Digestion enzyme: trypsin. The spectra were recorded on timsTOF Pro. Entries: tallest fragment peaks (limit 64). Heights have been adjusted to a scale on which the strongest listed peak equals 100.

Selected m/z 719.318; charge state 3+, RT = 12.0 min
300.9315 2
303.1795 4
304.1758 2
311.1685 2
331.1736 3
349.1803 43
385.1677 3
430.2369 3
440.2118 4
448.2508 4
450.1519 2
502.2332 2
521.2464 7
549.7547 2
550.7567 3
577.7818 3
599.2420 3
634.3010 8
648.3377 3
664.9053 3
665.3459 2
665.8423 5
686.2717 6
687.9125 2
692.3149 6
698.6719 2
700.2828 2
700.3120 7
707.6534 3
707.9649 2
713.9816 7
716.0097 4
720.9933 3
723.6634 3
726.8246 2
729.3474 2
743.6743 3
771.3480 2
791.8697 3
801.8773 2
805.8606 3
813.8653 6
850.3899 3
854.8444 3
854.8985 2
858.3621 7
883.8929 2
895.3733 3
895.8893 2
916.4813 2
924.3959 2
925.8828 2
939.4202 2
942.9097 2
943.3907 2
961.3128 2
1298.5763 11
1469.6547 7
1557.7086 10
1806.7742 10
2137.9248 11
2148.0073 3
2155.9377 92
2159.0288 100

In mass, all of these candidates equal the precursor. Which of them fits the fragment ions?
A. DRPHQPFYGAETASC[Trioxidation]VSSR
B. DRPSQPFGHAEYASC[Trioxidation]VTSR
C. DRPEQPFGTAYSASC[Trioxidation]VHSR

Which one? A, DRPHQPFYGAETASC[Trioxidation]VSSR.

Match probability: 0.90
Fragment assignments: y3 = 349.1803, y4 = 448.2508, y5 = 599.2420, y6 = 686.2717, y8 = 858.3621, y17²⁺ = 942.9097, b5 = 634.3010, b8²⁺ = 521.2464, b9²⁺ = 549.7547, b11 = 1298.5763, b12²⁺ = 700.3120, b14 = 1557.7086, b15²⁺ = 854.8444, y3-H2O = 331.1736, y4-H2O = 430.2369, b13-H2O²⁺ = 726.8246, b16-H2O²⁺ = 895.3733, b16-NH3²⁺ = 895.8893, precursor = 2155.9377